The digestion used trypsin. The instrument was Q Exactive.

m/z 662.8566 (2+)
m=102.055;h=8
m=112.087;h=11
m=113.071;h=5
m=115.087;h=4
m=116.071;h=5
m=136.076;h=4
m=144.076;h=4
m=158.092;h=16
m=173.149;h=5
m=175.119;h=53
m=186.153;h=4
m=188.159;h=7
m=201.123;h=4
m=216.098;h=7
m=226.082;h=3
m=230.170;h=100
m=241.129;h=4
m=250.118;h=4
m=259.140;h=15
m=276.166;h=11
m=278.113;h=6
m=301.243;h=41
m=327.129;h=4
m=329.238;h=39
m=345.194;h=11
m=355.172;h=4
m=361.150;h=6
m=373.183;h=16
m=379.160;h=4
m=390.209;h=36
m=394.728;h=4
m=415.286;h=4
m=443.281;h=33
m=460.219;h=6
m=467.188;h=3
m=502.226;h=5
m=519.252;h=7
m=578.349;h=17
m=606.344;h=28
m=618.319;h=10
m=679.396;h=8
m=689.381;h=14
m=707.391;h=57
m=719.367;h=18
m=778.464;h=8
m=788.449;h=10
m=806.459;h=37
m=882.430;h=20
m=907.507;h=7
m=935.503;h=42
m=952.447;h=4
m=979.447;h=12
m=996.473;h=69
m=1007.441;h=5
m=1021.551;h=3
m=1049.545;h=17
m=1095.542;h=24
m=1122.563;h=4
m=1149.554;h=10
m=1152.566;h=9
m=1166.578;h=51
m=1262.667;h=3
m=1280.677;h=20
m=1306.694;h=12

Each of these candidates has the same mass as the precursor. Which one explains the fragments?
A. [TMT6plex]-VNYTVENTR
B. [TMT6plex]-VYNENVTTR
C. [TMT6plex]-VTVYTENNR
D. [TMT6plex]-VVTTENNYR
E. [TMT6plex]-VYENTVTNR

Option A, [TMT6plex]-VNYTVENTR.

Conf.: very high
Peak identities: immonium E = 102.055, immonium R-NH3 = 112.087, immonium Y = 136.076, y1-NH3 = 158.092, y1 = 175.119, internal-TV = 201.123, internal-NT = 216.098, cleaved tag = 230.170, internal-NY-CO = 250.118, y2-NH3 = 259.140, y2 = 276.166, internal-NY = 278.113, a1 = 301.243, b1 = 329.238, internal-NYT-H2O = 361.150, y3-NH3 = 373.183, internal-NYT = 379.160, y3 = 390.209, a2 = 415.286, b2 = 443.281, y4-NH3 = 502.226, y4 = 519.252, a3 = 578.349, b3 = 606.344, y5 = 618.319, a4 = 679.396, b4-H2O = 689.381, b4 = 707.391, y6 = 719.367, a5 = 778.464, b5-H2O = 788.449, b5 = 806.459, y7 = 882.430, a6 = 907.507, b6 = 935.503, y8-NH3 = 979.447, y8 = 996.473, a7 = 1021.551, b7 = 1049.545